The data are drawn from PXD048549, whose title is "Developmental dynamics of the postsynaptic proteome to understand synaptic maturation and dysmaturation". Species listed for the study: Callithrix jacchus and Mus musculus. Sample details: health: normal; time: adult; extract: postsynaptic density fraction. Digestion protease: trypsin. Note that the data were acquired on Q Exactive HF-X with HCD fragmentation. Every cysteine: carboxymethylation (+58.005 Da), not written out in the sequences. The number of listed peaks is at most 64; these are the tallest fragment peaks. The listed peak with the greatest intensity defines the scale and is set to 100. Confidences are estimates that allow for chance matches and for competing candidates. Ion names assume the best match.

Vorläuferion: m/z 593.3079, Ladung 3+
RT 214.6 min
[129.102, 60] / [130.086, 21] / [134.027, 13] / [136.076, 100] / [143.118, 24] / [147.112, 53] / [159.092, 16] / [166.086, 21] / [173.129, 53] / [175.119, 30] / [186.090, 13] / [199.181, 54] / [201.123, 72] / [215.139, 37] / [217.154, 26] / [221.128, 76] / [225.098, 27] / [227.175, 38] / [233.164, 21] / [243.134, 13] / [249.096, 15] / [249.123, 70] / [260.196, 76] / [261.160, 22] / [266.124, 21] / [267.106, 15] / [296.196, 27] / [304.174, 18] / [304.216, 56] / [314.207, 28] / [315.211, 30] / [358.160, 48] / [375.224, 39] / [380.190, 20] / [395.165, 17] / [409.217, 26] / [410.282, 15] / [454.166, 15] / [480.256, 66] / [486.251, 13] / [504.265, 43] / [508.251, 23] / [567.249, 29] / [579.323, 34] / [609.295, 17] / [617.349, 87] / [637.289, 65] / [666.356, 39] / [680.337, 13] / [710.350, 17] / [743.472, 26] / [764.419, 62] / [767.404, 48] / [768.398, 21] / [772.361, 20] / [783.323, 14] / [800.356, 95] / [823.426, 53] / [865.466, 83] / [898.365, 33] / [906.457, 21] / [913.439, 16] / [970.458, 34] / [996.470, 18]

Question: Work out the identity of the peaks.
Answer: 147.112 = y1+, 260.196 = y2+, 375.224 = y3+, 504.265 = y4+, 617.349 = y5+, 764.419 = y6+, 865.466 = y7+, 768.398 = y12++, 243.134 = b2+, 380.190 = b3+, 508.251 = b4+, 637.289 = b5+, 800.356 = b6+, 913.439 = b7+, 129.102 = y1-H2O+, 130.086 = y1-NH3+, 486.251 = y4-H2O+, 783.323 = b6-NH3+, 996.470 = b8-H2O+, 215.139 = a2+, 480.256 = a4+, 609.295 = a5+, 772.361 = a6+, 358.160 = int. LED, 395.165 = int. EHQ, 136.076 = Imm-Y

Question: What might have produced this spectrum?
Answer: LEHQEYITFLEDLK
Reliability: 99%

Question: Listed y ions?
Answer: y1, y2, y3, y4, y5, y6, y7 and y12.

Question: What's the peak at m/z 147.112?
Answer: That peak, m/z 147.112, is y1+: the last residue (K), charge 1+.

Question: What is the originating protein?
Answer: Complement component 1 Q subcomponent-binding protein, mitochondrial (C1qbp, O35658, Mus musculus), residues 259 to 272; it is shared, with other genes numbering 1.

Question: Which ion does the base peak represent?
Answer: m/z 136.076 is due to Imm-Y, that is, the immonium ion of tyrosine.